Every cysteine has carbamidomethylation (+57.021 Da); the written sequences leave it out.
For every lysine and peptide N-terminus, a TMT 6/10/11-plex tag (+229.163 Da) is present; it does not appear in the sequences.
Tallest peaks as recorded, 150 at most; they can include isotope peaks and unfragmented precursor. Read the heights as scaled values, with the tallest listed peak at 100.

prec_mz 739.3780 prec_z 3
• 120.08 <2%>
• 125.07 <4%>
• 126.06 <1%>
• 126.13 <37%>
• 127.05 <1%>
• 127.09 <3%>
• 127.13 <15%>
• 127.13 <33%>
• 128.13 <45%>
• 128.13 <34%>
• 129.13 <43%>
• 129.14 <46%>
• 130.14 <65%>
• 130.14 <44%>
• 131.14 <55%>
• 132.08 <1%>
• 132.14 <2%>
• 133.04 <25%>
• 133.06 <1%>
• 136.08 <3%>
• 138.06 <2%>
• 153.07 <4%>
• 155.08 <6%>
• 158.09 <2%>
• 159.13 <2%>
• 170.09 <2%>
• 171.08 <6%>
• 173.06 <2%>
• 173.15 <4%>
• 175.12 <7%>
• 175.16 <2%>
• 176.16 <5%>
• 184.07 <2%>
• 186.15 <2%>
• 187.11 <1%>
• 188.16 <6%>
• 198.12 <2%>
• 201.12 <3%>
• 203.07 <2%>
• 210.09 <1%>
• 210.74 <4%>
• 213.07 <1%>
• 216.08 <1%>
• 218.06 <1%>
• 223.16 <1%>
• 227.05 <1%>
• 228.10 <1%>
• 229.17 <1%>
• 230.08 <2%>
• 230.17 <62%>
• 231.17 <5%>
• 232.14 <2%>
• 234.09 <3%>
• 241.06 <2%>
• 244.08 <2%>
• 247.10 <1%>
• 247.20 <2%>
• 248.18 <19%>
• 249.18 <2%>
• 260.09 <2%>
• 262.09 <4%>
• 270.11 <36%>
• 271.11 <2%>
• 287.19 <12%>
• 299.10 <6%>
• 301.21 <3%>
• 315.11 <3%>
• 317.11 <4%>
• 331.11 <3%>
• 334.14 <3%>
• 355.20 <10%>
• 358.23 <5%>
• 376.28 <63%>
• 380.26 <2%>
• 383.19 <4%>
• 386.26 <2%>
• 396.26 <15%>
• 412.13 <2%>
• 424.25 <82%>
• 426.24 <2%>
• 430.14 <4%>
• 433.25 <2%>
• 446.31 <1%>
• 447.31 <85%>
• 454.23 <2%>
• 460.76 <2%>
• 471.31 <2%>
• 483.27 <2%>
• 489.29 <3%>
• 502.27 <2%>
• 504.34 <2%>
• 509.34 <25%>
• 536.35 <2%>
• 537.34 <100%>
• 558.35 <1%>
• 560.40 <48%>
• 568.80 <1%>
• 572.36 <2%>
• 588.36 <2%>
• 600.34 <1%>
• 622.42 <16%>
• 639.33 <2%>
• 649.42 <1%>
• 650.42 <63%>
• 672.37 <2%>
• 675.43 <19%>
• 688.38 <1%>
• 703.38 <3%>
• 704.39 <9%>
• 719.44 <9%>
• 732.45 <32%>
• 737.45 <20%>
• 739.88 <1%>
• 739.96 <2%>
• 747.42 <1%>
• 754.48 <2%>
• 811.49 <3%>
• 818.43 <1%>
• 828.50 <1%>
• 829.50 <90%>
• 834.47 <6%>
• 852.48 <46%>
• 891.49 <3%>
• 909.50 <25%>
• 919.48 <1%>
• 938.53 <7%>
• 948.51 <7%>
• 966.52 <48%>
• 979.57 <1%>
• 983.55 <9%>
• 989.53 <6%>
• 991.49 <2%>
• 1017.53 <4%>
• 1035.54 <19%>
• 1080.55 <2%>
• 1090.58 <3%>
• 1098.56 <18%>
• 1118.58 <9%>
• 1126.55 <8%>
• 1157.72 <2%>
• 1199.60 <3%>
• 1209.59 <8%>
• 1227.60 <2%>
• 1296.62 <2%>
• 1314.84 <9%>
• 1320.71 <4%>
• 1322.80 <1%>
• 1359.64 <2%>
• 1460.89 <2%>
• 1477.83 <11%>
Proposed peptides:
* GHIISDGGCTCPGDIAK, 99%
Modifications: only the fixed ones
Calculated mass: 2215.1131 Da
Explained intensity: 84%
Backbone bonds with an ion: 16 of 16
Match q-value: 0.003
Assigned peaks: 126.13 is tag reporter, 127.09 is internal-PG-CO, 127.13 is tag reporter, 127.13 is tag reporter, 128.13 is tag reporter, 128.13 is tag reporter, 129.13 is tag reporter, 129.14 is tag reporter, 130.14 is tag reporter, 130.14 is tag reporter, 131.14 is tag reporter, 132.14 is tag reporter 13C, 133.04 is immonium C(cam), 155.08 is internal-PG, 173.06 is internal-DG, 201.12 is internal-IS, 203.07 is internal-SD, 218.06 is internal-GC, 230.08 is internal-DGG, 230.17 is tag ion, 231.17 is tag ion 13C, 234.09 is internal-CT-CO, 244.08 is internal-CT-H2O, 260.09 is internal-SDG, 262.09 is internal-CT, 270.11 is internal-PGD, 271.11 is internal-PGD 13C, 287.19 is b1, 315.11 is internal-CPG, 317.11 is internal-SDGG, 376.28 is y1, 383.19 is internal-PGDI, 396.26 is a2, 424.25 is b2, 430.14 is internal-CPGD, 447.31 is y2, 454.23 is internal-PGDIA, 509.34 is a3, 537.34 is b3, 560.40 is y3, 622.42 is a4, 650.42 is b4, 675.43 is y4, 719.44 is b5-H2O, 732.45 is y5, 737.45 is b5, 811.49 is y6-H2O, 829.50 is y6, 834.47 is b6-H2O, 852.48 is b6, 891.49 is b7-H2O, 909.50 is b7, 938.53 is a8, 948.51 is b8-H2O, 966.52 is b8, 989.53 is y7, 1090.58 is y8, 1098.56 is a9, 1126.55 is b9, 1199.60 is a10, 1209.59 is b10-H2O, 1227.60 is b10

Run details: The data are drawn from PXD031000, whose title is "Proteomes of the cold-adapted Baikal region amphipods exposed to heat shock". Peptides were generated by digestion with trypsin. The experiment used Q Exactive as its mass spectrometer. Fragment m/z values are singly charged equivalents where a charge could be assigned, and as recorded otherwise.